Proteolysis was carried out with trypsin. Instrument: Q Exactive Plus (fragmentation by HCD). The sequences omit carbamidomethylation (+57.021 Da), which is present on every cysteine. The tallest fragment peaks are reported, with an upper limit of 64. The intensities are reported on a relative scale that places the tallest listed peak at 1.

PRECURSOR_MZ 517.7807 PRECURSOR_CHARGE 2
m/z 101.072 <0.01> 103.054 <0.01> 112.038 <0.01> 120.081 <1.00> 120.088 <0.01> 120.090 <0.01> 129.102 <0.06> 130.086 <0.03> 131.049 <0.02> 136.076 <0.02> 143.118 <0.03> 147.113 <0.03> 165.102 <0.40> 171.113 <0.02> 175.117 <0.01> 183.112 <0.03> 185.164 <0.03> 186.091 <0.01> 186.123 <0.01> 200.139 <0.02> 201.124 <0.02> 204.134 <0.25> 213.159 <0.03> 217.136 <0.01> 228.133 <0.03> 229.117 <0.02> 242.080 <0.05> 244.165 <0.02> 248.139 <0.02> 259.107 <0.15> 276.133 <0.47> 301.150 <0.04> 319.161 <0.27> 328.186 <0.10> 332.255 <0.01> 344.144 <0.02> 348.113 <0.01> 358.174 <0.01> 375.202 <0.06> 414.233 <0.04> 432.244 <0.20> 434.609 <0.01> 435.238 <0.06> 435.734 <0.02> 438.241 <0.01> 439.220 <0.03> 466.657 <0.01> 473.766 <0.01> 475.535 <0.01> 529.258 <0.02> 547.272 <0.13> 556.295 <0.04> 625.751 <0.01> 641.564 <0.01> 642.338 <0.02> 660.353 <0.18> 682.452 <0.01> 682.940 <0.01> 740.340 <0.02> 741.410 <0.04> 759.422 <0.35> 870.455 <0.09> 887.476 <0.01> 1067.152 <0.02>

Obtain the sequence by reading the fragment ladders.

For precursor m/z 517.7807 and charge 2+: neutral mass 1033.547 Da.

Reading the y ions from the C-terminus, with water plus a proton (19.018) as the start:
y1 147.113: +128.095 = K
y2 204.134: +57.021 = G
y3 319.161: +115.027 = perhaps D
y4 432.244: +113.083 = L/I
y5 547.272: +115.028 = D
y6 660.353: +113.081 = L/I
y7 759.422: +99.069 = V
y8 887.476: +128.054 = Q
Subtract the last y ion from the whole peptide (MH+): 147.08 = F

Stepping through the b ions from the N-terminus, beginning from a proton (1.007):
b2 276.133: +275.126 = a gap, perhaps F + Q, or K + M(+15.99)
b3 375.202: +99.069 = V

From these steps alone: FQVLDL<115.027>GK. Leu and Ile weigh the same, so both are written L.

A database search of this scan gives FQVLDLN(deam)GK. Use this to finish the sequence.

N(deam) accounts for the 115.027 gap (calc. 115.027).
The peptide's calculated mass is 1033.544 Da.

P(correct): 0.99
What each peak is: 120.081 -> imm. F, 276.133 -> b2, 759.422 -> y7, 319.161 -> y3, 204.134 -> y2, 432.244 -> y4, 660.353 -> y6, 259.107 -> b2-NH3, 547.272 -> y5, 328.186 -> int(VLD), 870.455 -> y8-NH3, 435.238 -> y8-H2O++, 375.202 -> b3, 129.102 -> y1-H2O, 741.410 -> y7-H2O, 414.233 -> y4-H2O, 301.150 -> y3-H2O, 147.113 -> y1, 130.086 -> y1-NH3, 213.159 -> int(VL), 228.133 -> int(QV), 185.164 -> int(VL-CO), 229.117 -> int(LD), 248.139 -> a2, 344.144 -> int(DLN(deam)), 435.734 -> y8-NH3++, 200.139 -> int(QV-CO), 201.124 -> int(LD-CO), 529.258 -> y5-H2O, 642.338 -> y6-H2O, 358.174 -> b3-NH3, 101.072 -> imm. Q, 186.123 -> y2-H2O, 887.476 -> y8